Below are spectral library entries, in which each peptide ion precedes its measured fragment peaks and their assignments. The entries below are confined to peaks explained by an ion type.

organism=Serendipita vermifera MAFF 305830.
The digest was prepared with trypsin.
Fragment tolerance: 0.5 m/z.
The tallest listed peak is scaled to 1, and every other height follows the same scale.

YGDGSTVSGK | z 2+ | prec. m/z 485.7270
193.26:0.119 <a(2)>
204.27:0.039 <y(2)>
221.32:0.668 <b(2)>
336.34:0.409 <b(3)>
365.24:0.108 <a(4)>
393.29:0.168 <b(4)>
462.34:0.172 <b(5)-H2O>
476.89:0.938 <parent-H2O^2>
578.27:0.322 <y(6)>
581.35:0.198 <b(6)>
635.42:1.000 <y(7)>
636.57:0.203 <y(7) iso1>
662.47:0.145 <b(7)-H2O>
732.50:0.066 <y(8)-H2O>
749.49:0.123 <b(8)-H2O>
750.50:0.946 <y(8)>
751.47:0.392 <y(8) iso1>
807.52:0.848 <y(9)>
824.36:0.046 <b(9)>
Match probability: 99%